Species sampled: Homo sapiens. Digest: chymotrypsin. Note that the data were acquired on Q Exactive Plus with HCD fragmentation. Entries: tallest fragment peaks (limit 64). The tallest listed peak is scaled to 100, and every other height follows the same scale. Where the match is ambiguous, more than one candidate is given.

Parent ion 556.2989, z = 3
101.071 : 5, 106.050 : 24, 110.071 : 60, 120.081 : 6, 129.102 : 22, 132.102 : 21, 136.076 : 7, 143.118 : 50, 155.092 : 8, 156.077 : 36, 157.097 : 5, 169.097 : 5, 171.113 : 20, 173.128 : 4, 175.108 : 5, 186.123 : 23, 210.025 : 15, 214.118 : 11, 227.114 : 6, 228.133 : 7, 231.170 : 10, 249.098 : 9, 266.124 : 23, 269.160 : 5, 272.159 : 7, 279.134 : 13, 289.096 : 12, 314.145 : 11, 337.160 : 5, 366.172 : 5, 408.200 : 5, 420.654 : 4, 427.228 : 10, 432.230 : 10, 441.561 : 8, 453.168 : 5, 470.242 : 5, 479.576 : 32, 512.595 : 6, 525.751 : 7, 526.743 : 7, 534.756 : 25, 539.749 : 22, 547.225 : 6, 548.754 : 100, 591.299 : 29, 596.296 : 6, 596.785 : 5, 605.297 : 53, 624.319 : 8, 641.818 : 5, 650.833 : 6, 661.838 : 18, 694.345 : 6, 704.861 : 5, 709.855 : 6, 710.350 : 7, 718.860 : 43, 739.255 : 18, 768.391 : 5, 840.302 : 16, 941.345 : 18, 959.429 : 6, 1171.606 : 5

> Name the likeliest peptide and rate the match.
HQAAQQGHTHIINVL
Certainty: 0.99
Competing matches: nothing close

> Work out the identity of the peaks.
{"immonium Q": 101.071, "immonium H": 110.071, "y1": 132.102, "internal NV-28": 186.123, "internal NV": 214.118, "internal IN": 228.133, "y2": 231.170, "b2-17": 249.098, "b2": 266.124, "internal QQG": 314.145, "b3": 337.160, "b4": 408.200, "b10-18^2+": 539.749, "b10^2+": 548.754, "b11-18^2+": 596.296, "b11-17^2+": 596.785, "b11^2+": 605.297, "b12^2+": 661.838, "b13-18^2+": 709.855, "b13-17^2+": 710.350, "b13^2+": 718.860, "b14^2+": 768.391}

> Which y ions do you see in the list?
y1 and y2.

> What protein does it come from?
Ankyrin-2 (ANK2, Q01484), residues 766 to 780 (other genes whose proteins hold it: 1).

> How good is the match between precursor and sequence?
The error is +3.0 ppm relative to the theoretical m/z of 556.2973.

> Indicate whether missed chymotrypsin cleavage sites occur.
None.